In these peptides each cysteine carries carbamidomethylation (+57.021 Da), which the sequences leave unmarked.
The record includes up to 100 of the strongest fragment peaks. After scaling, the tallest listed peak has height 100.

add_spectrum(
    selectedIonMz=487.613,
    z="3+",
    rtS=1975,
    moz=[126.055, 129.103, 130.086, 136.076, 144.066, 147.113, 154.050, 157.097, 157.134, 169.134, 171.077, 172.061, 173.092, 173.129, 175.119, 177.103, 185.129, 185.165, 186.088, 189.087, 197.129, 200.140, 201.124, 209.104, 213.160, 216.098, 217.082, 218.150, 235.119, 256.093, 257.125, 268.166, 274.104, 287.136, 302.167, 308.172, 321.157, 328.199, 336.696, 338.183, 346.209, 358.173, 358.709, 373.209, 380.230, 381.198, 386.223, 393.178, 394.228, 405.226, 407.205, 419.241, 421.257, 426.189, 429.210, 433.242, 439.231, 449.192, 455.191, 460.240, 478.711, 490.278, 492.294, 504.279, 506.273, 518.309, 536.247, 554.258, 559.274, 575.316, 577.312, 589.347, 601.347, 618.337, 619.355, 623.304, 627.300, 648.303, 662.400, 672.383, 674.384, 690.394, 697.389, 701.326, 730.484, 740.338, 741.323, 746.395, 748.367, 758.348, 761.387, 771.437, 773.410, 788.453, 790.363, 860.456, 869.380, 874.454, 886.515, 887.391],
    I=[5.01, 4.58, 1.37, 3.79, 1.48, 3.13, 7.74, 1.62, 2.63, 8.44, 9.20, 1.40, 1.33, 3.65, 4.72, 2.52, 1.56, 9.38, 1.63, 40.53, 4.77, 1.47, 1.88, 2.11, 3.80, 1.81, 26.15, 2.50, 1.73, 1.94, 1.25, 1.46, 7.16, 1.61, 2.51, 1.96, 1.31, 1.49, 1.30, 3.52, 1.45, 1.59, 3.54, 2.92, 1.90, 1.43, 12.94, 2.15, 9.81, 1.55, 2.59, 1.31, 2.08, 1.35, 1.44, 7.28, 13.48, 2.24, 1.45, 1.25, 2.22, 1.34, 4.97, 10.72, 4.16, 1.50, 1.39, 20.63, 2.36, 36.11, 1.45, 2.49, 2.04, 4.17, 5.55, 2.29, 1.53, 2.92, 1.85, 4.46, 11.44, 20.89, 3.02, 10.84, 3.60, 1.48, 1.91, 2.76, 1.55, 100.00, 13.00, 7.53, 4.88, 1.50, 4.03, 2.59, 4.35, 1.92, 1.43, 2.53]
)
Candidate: TPHAVLAPVAASQAK
Assignment confidence: 99%
PTMs: none; Chemical formula: C65H109N19O19; Calculated mass: 1459.8147 Da; Explained intensity: 30%; Precursor neutral mass: 1459.817 Da; Order not fixed by the main ion series: T1-A4
Peak labels:
ion	m/z
y1-H2O+	129.10
y1-NH3+	130.09
y1+	147.11
y2-H2O+	200.14
y2-NH3+	201.12
y2+	218.15
internal APV	268.17
internal ASQ	287.14
a3+	308.17
y3-H2O+	328.20
b7-H2O++	336.70
y3+	346.21
internal AASQ	358.17
y8++	386.22
b8++	394.23
internal PHAV	405.23
b4+	407.21
internal HAVL	421.26
y4+	433.24
y5+	504.28
b5+	506.27
internal PHAVL	518.31
y6+	575.32
internal PHAVLA	589.35
b6-H2O+	601.35
b6+	619.36
a7+	662.40
b7-H2O+	672.38
y7+	674.38
b7+	690.39
y8+	771.44
b9+	886.52
Looks chimeric with: SEGFDTYR, charge 2, m/z 487.72; its peaks: y1+ 175.12, b2+ 217.08, b3+ 274.10, y2+ 338.18, y3+ 439.23, y4+ 554.26, y5+ 701.33, y6+ 758.35, y7+ 887.39

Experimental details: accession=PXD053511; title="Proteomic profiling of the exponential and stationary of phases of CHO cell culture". Biological source: Cricetulus griseus. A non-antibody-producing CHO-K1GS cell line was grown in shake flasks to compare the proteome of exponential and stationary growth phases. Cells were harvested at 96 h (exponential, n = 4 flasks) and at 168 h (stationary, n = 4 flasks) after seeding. The sample: strain: CHO-K1GS (non-antibody producing); material: cell pellet; medium: CD FortiCHO with 4 mM L-glutamine; treatment: cycloheximide before harvest; dose: 100 µg/ml for 5 min; time: 96 h (exponential phase). The sample was digested using trypsin. The spectra come from Orbitrap Eclipse, and fragmentation was by HCD.